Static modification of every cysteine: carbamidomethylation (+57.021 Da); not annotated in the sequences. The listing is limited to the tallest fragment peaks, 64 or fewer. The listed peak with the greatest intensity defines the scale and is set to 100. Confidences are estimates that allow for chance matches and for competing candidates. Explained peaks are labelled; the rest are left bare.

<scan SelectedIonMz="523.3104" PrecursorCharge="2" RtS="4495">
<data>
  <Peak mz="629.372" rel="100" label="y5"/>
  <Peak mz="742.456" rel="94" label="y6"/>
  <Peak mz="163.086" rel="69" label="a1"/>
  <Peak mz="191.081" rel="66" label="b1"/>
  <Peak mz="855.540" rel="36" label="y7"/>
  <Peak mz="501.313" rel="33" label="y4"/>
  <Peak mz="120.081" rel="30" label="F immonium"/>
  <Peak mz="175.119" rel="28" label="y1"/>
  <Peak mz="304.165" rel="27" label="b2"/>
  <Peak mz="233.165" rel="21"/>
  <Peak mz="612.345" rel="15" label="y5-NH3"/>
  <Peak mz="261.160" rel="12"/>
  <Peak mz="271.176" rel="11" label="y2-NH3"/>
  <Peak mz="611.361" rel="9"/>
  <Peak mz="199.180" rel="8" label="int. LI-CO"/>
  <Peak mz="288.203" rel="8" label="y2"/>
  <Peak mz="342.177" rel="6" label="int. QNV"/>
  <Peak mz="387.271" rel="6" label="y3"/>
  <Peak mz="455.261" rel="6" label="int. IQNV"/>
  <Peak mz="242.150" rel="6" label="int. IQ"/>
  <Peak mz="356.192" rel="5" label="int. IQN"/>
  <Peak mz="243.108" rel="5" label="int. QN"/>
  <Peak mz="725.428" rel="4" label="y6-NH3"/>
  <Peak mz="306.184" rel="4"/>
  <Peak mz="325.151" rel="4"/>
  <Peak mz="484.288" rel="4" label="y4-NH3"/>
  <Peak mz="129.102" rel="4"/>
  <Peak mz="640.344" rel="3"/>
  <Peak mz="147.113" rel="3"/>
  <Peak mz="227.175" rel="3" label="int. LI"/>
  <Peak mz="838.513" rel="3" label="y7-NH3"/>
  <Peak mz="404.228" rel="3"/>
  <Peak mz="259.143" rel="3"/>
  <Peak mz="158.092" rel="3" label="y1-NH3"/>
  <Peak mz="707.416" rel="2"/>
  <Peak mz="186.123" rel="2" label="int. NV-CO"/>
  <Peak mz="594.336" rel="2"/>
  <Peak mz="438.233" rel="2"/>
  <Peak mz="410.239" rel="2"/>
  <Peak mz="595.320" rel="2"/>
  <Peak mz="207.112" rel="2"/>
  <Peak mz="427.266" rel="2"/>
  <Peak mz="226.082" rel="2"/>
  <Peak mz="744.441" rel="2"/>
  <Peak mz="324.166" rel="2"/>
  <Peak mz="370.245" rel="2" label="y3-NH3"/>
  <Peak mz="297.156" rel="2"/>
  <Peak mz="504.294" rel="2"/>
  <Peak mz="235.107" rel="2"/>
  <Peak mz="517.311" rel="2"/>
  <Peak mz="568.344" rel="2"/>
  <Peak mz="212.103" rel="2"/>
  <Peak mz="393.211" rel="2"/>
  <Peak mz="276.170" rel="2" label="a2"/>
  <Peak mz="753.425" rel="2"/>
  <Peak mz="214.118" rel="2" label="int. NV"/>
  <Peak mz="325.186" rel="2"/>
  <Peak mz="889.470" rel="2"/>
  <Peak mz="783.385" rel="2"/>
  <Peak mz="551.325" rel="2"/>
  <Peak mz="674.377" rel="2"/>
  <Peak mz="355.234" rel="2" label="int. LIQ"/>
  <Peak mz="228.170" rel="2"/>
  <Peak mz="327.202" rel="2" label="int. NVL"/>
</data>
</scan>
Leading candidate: [+43.0058]-FLIQNVLR
Est. probability: 0.99
Chemical formula: C48H80N14O12 | Precursor error: -1.7 ppm | Share of listed intensity explained: 84% | Cleavages seen: 7 of 7 | From protein: Isoleucine--tRNA ligase, cytoplasmic (IARS1, P41252) | Location: 662-669 | Stretches of unproven order: none

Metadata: The sample derives from Homo sapiens. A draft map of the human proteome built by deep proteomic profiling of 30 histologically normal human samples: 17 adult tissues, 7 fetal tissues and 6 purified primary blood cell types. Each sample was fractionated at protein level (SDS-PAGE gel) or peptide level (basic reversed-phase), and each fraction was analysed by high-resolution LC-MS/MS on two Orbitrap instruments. Conditions of this sample: clinical group: histologically normal; time: adult; material: monocytes; extract: basic reversed-phase peptide fractionation; method: basic reversed-phase fractionation, LTQ Orbitrap Elite; fraction: 06. Digestion: trypsin. Precursor fragmentation: HCD.